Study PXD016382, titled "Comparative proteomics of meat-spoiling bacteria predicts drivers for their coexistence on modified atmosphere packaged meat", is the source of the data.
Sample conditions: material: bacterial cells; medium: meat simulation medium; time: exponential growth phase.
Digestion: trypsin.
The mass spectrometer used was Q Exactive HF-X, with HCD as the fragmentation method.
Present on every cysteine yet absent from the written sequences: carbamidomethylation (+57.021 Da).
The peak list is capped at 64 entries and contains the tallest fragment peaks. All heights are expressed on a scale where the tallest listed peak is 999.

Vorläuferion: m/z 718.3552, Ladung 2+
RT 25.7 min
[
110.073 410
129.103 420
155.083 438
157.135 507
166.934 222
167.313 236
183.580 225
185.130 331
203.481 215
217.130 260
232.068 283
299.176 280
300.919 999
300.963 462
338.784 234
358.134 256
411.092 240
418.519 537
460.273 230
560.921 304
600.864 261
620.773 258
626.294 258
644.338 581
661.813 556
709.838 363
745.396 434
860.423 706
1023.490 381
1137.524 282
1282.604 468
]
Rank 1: IANNYDTPDREK (very strong)
Precursor mass error: +15.3 ppm
Share of listed intensity explained: 36%
Backbone bonds with an ion: 6 of 11
Stretches of unproven order: T7-K12
Fragment annotation:
860.423 → y7
661.813 → y11++
157.135 → a2
745.396 → y6
129.103 → y1-H2O
1023.490 → y8
709.838 → prec-NH3++
185.130 → b2
299.176 → b3
626.294 → y10++